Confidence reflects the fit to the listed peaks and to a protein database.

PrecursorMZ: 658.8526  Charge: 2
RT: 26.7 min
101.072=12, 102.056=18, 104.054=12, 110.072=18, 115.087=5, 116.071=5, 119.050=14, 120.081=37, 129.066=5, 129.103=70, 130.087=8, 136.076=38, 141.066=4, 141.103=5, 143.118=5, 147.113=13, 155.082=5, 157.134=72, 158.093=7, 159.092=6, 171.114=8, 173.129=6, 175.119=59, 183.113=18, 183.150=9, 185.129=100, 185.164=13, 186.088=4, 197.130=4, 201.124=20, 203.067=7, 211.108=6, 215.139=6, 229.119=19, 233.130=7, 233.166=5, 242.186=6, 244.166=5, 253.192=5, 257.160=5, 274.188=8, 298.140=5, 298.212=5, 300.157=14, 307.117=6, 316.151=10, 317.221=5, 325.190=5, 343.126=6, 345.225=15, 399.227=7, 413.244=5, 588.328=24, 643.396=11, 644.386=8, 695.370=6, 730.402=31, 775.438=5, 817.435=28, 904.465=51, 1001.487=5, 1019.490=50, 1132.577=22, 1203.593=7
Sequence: LALDSSAAGWAVR 0.99
Modified residues: none
Elemental formula: C58H93N17O18
Mass error: +1.7 ppm
Intensity explained: 59%
Cleavages seen: 9 of 12
Source protein: histidine kinase (NITMOv2_0569, A0A0K2G7U8)
Taxon: Nitrospira moscoviensis
Residues the ladder does not order: L1-A2, G9-W10
Interpreted peaks: internal AG-CO (101.072) | internal AG (129.066) | internal AV-CO (143.118) | a2 (157.134) | y1-NH3 (158.093) | W immonium (159.092) | internal AV (171.114) | y1 (175.119) | b2 (185.129) | internal LD-CO (201.124) | internal DS (203.067) | internal LD (229.119) | y2-NH3 (257.160) | y2 (274.188) | internal LDS-H2O (298.140) | b3 (298.212) | internal ALD (300.157) | internal LDS (316.151) | y3 (345.225) | b4 (413.244) | y5 (588.328) | y7 (730.402) | y8 (817.435) | y9 (904.465) | y10-H2O (1001.487) | y10 (1019.490) | y11 (1132.577)

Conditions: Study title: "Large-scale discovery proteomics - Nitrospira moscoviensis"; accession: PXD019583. Taxonomy: Nitrospira moscoviensis. Digested with trypsin. The mass spectrometer was Q Exactive.